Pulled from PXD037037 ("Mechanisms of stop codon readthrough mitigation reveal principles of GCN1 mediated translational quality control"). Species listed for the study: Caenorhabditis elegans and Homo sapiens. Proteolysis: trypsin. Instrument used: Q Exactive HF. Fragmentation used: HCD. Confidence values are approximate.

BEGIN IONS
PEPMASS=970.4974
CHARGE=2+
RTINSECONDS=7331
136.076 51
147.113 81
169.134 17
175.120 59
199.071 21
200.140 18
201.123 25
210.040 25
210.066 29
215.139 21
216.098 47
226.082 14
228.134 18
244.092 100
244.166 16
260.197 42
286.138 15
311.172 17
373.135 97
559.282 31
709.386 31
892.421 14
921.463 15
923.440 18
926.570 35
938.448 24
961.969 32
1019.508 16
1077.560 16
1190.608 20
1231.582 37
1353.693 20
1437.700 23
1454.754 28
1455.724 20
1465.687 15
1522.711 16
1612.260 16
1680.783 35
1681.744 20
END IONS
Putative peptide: NEELTYLRPDSFTNLK (prob. 0.99)
PTMs: none
Formula: C86H134N22O29
Theoretical neutral mass: 1938.9687 Da
Intensity explained: 63%
Bond coverage: 10 of 15
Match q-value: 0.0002
Organism: Caenorhabditis elegans
Neutral mass: 1938.980 Da
Residues the ladder does not order: N1-E2, Y6-L7, P9-D10, S11-F12, T13-N14
Assignments:
b2: 244.09
b3: 373.14
y1: 147.11
imm Y: 136.08
a2: 216.10
y2: 260.20
b10: 1231.58
b14: 1680.78
parent-NH3^2: 961.97
y6: 709.39
y12: 1454.75
a12: 1437.70
int(LT): 215.14
y11: 1353.69
int(NL): 228.13
int(NL-CO): 200.14
b8: 1019.51
y9: 1077.56
b12: 1465.69
y8: 921.46
b2-H2O: 226.08